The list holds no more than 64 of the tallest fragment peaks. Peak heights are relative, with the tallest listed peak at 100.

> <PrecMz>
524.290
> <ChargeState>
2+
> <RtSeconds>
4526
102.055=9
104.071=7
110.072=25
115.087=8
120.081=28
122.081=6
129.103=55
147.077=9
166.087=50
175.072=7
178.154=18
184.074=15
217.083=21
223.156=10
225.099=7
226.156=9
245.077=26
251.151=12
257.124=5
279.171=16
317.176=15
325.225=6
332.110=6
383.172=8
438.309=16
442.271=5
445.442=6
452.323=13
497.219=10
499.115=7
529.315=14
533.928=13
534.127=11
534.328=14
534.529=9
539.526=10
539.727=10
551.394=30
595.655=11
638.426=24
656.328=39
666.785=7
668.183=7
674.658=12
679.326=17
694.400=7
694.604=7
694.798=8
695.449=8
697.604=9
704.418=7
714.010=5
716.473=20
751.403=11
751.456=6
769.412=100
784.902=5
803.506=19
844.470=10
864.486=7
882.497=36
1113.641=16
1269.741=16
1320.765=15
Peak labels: 166.087 [y1], 279.171 [y2], 716.473 [y6], 803.506 [y7], 245.077 [b2], 332.110 [b3], 656.328 [b6], 769.412 [b7], 882.497 [b8], 751.403 [b7-H2O], 864.486 [b8-H2O], 217.083 [a2], 325.225 [PKV internal], 438.309 [PKVI internal], 551.394 [PKVIL internal], 102.055 [imm E], 120.081 [imm F]
Best match: DESPKVILF (99%)
Molecular formula: C49H78N10O15
Monoisotopic mass: 1046.5648 Da
Matched intensity: 45%
Backbone bonds with an ion: 5 of 8
Protein: Jouberin (AHI1, Q8N157)
Location: 438-446
Observed mass: 1046.565 Da

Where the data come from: Organism: Homo sapiens. HLA class I complexes immunoprecipitated with W6/32 antibody, eluted with acetic acid, peptides separated on ProSwift RP-1S into two pooled fractions (even/odd), label-free, Orbitrap Fusion Lumos. Sample details: strain: HCT116; material: colon cancer cells. There was no protease digestion in this experiment. The instrument in this experiment was Orbitrap Fusion Lumos.